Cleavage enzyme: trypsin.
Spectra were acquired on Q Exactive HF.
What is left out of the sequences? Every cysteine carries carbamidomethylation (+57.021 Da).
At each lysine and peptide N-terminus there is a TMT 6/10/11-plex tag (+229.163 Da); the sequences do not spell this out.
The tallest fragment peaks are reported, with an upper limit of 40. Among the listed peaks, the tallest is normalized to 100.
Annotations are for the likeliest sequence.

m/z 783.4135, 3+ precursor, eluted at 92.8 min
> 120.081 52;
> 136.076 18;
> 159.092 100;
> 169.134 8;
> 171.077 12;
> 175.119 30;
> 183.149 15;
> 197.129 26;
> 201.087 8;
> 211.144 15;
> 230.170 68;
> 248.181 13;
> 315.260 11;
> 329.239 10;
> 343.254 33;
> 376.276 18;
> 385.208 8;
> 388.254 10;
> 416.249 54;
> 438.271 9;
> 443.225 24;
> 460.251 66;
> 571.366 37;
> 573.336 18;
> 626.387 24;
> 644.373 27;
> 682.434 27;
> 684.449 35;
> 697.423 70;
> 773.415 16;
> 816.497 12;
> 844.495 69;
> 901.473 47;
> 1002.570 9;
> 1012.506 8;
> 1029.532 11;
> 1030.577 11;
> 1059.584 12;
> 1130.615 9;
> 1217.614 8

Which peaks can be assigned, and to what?
* 120.081 = Imm-F
* 159.092 = Imm-W
* 175.119 = y1
* 183.149 = int. PL-CO
* 201.087 = int. AE
* 211.144 = int. PL
* 230.170 = intact tag
* 385.208 = int. AEAL
* 388.254 = a1
* 416.249 = b1
* 443.225 = y4-NH3
* 460.251 = y4
* 573.336 = y5
* 626.387 = b3
* 644.373 = y6
* 697.423 = b4
* 773.415 = y7
* 816.497 = a5
* 844.495 = b5
* 901.473 = y9
* 1002.570 = a6
* 1012.506 = y10-NH3
* 1029.532 = y10
* 1030.577 = b6
* 1217.614 = y12

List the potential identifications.
WPLAFWTSTQGAEALPTSR
Est. probability: 0.99

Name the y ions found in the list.
y1, y4, y5, y6, y7, y9, y10 and y12.

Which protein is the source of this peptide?
UDP-N-acetylmuramoylalanine--D-glutamate ligase (murD, Q31MM2), residues 238 to 256.